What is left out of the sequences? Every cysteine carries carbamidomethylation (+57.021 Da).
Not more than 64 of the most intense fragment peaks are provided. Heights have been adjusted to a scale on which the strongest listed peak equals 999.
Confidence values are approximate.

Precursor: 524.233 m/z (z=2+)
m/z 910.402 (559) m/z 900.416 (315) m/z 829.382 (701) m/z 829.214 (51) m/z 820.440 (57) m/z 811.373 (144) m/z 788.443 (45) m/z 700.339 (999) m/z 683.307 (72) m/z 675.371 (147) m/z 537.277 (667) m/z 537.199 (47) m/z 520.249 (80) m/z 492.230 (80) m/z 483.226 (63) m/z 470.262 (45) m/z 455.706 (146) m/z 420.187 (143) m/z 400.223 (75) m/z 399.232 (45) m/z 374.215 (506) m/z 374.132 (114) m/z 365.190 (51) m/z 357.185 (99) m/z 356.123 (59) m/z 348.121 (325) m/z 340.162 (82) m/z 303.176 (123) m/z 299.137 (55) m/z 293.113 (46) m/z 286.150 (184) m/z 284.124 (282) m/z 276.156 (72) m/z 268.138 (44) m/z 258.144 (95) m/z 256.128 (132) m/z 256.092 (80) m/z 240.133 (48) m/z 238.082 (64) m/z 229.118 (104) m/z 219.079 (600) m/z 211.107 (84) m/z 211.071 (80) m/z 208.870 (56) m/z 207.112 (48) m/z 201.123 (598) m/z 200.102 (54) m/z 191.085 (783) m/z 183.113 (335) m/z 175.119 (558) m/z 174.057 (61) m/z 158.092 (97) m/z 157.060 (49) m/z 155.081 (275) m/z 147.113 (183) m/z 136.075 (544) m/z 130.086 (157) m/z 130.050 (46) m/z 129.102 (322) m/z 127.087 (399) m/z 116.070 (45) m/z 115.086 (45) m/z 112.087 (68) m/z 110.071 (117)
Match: M(+15.99)AEYYAQR
Confidence: high
Also possible: none in contention
PTMs: oxidation on M1
Calculated monoisotopic mass: 1046.4491 Da
Bonds covered: 7 of 7
Precursor neutral mass: 1046.451 Da
Cleavage: one end was not made by the enzyme
Annotation: 112.087 [imm(R-NH3)], 136.075 [imm(Y)], 155.081 [b2-CH4SO], 158.092 [y1-NH3], 175.119 [y1], 191.085 [a2], 200.102 [int(AQ)], 219.079 [b2], 284.124 [b3-CH4SO], 286.150 [y2-NH3], 293.113 [int(EY)], 303.176 [y2], 348.121 [b3], 357.185 [y3-NH3], 374.215 [y3], 492.230 [p-CH4SO 2+], 520.249 [y4-NH3], 537.277 [y4], 683.307 [y5-NH3], 700.339 [y5], 811.373 [y6-H2O], 829.382 [y6], 900.416 [y7]

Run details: Protease: trypsin. Run on Q Exactive, fragmented with HCD.